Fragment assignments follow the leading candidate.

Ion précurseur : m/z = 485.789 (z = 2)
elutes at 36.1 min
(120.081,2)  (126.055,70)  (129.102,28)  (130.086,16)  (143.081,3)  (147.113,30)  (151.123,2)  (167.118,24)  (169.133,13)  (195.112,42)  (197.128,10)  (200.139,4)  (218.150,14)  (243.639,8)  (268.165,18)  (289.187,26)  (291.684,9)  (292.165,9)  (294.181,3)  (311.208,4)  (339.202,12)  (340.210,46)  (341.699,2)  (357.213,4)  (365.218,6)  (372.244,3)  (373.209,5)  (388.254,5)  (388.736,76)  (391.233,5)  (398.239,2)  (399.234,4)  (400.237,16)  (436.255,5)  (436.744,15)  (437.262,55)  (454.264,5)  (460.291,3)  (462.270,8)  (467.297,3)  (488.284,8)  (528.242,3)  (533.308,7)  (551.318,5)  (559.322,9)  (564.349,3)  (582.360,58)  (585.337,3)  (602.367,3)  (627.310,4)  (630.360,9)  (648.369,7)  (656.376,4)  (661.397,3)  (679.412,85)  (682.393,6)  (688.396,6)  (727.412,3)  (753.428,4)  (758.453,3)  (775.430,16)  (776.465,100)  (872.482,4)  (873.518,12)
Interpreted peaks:
- y1, 147.113
- y2, 218.150
- y3, 289.187
- y4, 388.254
- y6, 582.360
- y6++, 291.684
- y7, 679.412
- y7++, 340.210
- y8, 776.465
- y8++, 388.736
- y9, 873.518
- y9++, 437.262
- b2, 195.112
- b3, 292.165
- b7, 682.393
- b8, 753.428
- y1-H2O, 129.102
- y1-NH3, 130.086
- y2-H2O, 200.139
- a2, 167.118
- AA internal, 143.081
- PV-CO internal, 169.133
- PV internal, 197.128
- PVA internal, 268.165
- PPV internal, 294.181
- PVAA internal, 339.202
- PPVA internal, 365.218
- PPPV internal, 391.233
- PPVAA internal, 436.255
- PPPVA internal, 462.270
- PPPPV internal, 488.284
- PPPVAA internal, 533.308
- PPPPVA internal, 559.322
- PPPPPV internal, 585.337
Sequence: PPPPPPVAAK (0.99)
Modifications: none | Calculated monoisotopic mass: 969.5648 Da | Share of listed intensity explained: 77% | Cleavages seen: 8 of 9 | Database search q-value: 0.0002 | Specificity: one end was not made by the enzyme | Stretches of unproven order: none

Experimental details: The specimen is from Marchantia polymorpha. The digestion used trypsin. Spectra from Orbitrap Exploris 480, fragmentation method HCD.